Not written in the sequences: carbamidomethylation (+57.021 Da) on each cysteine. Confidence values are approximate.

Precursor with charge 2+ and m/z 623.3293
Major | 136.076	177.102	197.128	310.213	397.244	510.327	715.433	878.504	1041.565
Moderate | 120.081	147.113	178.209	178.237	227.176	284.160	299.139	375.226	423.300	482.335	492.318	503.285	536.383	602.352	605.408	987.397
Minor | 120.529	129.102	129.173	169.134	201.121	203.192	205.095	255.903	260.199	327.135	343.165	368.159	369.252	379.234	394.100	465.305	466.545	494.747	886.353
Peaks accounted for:
120.081	immonium F
129.102	y1-H2O
136.076	immonium Y
147.113	y1
177.102	a2
205.095	b2
260.199	y2
299.139	YY-CO internal
327.135	YY internal
343.165	VQD internal
368.159	b3
375.226	y3
503.285	y4
602.352	y5
715.433	y6
878.504	y7
1041.565	y8
Proposed peptide: GFYYLVQDLK, 0.99
PTMs: none
Elemental formula: C61H88N12O16
Matched intensity: 55%
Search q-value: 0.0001
Measured neutral mass: 1244.644 Da
Residues the ladder does not order: G1-F2

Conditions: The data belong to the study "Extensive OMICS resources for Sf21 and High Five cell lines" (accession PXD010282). Organisms in this study: Spodoptera frugiperda and Trichoplusia ni. The sample: strain: High Five; material: cells; extract: tryptic peptides, high pH reversed-phase prefractionated; method: MaxQuant Andromeda peak list, HCD FTMS. Digestion protease: trypsin. Processing: isotope clusters collapsed and converted to charge 1; other peaks left as measured.